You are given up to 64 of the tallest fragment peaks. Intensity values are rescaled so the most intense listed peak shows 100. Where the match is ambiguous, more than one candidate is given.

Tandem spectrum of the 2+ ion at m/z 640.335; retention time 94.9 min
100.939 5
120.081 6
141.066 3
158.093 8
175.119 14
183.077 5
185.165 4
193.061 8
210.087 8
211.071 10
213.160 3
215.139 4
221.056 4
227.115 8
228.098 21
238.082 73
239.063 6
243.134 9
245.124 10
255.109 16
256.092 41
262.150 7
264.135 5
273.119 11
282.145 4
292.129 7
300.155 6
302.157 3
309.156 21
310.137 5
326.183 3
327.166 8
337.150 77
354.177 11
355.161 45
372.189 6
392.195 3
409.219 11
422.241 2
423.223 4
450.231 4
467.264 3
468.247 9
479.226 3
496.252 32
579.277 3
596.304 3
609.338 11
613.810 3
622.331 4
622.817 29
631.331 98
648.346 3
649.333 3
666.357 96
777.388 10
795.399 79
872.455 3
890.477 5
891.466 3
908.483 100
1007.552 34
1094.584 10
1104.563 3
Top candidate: [Carbamidomethyl]-QSVLEGLSFSR, probability 75% / something unlisted, probability 25%
Peaks accounted for: 908.483 = y8+, 631.331 = parent-H2O++, 666.357 = y6+, 795.399 = y7+, 355.161 = b3-NH3+, 256.092 = b2-NH3+, 1007.552 = y9+, 496.252 = y4+, 255.109 = b2-H2O+, 175.119 = y1+, 354.177 = b3-H2O+, 609.338 = y5+, 273.119 = b2+, 409.219 = y3+, 1094.584 = y10+, 777.388 = y7-H2O+, 245.124 = a2+, 468.247 = b4-NH3+, 243.134 = int(LE), 158.093 = a1+, 262.150 = y2+, 120.081 = F immonium, 372.189 = b3+, 300.155 = int(LEG), 890.477 = y8-H2O+, 282.145 = int(LEG-H2O), 215.139 = int(LE-CO), 185.165 = int(VL-CO), 649.333 = y6-NH3+, 213.160 = int(VL), 479.226 = y4-NH3+, 392.195 = y3-NH3+, 596.304 = b5-H2O+, 467.264 = b4-H2O+, 648.346 = y6-H2O+

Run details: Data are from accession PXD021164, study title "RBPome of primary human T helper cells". The analysed material came from Homo sapiens. For digestion, trypsin was used. How were the spectra acquired? On Q Exactive HF, using HCD.